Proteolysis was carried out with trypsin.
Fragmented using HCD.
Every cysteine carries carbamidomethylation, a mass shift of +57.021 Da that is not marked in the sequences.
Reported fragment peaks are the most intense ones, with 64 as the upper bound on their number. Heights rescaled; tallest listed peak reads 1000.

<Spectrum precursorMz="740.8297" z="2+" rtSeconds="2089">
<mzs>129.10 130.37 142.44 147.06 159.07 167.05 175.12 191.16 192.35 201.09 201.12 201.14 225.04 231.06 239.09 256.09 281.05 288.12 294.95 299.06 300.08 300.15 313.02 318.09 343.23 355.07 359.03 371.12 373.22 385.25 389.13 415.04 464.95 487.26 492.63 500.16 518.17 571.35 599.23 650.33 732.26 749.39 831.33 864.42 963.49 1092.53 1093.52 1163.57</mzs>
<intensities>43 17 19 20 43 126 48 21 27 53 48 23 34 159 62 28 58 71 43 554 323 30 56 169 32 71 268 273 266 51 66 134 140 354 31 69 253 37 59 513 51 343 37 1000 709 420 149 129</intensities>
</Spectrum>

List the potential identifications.
1. DDSAEVDVYNPTR, confident, 99%

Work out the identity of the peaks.
864.42 [y7], 963.49 [y8], 650.33 [y5], 1092.53 [y9], 487.26 [y4], 749.39 [y6], 300.08 [b3-H2O], 371.12 [b4-H2O], 373.22 [y3], 518.17 [b5], 318.09 [b3], 231.06 [b2], 1163.57 [y10], 288.12 [internal-SAE], 500.16 [b5-H2O], 389.13 [b4], 599.23 [b6-H2O], 201.09 [internal-AE], 732.26 [b7], 175.12 [y1], 159.07 [internal-SA], 831.33 [b8], 300.15 [internal-AEV]

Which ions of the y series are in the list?
y1, y3, y4, y5, y6, y7, y8, y9 and y10.